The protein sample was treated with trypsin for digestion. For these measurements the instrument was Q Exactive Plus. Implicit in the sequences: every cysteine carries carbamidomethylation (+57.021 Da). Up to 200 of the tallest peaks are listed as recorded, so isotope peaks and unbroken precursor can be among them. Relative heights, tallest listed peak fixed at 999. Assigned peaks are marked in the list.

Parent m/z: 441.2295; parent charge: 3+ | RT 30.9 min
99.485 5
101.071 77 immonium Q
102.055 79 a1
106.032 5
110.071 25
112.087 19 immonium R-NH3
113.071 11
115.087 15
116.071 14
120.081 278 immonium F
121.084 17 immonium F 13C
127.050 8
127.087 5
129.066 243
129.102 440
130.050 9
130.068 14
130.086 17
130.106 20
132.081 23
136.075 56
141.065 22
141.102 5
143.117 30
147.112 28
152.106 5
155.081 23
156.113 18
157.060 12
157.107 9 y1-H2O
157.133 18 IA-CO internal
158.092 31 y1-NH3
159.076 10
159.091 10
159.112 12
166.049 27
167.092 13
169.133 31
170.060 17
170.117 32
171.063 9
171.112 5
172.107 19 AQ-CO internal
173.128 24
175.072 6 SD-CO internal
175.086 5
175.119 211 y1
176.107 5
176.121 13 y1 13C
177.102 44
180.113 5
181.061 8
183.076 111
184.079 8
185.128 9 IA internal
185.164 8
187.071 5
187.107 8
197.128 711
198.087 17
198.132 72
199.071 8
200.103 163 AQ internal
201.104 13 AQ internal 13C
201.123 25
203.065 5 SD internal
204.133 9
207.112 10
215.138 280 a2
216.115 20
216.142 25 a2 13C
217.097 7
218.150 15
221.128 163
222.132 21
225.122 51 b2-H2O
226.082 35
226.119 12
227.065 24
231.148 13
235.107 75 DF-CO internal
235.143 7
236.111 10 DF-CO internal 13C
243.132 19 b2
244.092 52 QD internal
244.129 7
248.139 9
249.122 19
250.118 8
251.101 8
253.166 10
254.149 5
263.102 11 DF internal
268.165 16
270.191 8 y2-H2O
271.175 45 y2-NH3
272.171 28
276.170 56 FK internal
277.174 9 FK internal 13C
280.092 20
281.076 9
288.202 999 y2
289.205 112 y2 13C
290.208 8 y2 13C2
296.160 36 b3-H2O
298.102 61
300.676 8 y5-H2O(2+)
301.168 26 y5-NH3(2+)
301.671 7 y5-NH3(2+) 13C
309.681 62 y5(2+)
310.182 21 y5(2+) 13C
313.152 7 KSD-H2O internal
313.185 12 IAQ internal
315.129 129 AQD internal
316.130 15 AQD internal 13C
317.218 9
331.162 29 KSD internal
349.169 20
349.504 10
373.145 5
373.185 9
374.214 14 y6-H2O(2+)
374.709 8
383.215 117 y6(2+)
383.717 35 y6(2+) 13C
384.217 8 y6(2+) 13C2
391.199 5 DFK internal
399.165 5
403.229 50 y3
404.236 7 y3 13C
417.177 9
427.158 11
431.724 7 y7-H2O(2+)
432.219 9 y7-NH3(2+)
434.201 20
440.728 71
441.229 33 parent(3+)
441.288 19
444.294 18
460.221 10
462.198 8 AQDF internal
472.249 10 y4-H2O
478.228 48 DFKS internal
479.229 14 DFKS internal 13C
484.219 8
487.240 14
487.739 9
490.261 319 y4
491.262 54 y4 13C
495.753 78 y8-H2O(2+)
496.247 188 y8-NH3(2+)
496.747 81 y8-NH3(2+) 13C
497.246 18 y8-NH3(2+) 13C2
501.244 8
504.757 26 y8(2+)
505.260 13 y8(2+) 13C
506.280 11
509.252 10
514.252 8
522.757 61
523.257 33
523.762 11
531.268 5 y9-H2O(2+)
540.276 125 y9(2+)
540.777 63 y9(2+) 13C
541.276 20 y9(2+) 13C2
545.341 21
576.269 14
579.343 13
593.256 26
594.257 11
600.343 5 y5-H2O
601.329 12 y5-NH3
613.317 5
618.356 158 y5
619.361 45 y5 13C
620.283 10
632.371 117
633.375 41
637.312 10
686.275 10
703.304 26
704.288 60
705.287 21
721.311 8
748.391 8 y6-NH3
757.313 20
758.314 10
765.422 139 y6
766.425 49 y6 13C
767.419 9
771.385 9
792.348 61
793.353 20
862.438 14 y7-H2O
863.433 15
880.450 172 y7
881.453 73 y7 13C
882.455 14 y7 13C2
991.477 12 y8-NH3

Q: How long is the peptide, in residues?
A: The peptide is 11 residues long.

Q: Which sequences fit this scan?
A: EIAQDFKSDLR, probability 99%

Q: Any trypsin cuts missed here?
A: Yes, 1; the enzyme did not cut after K7.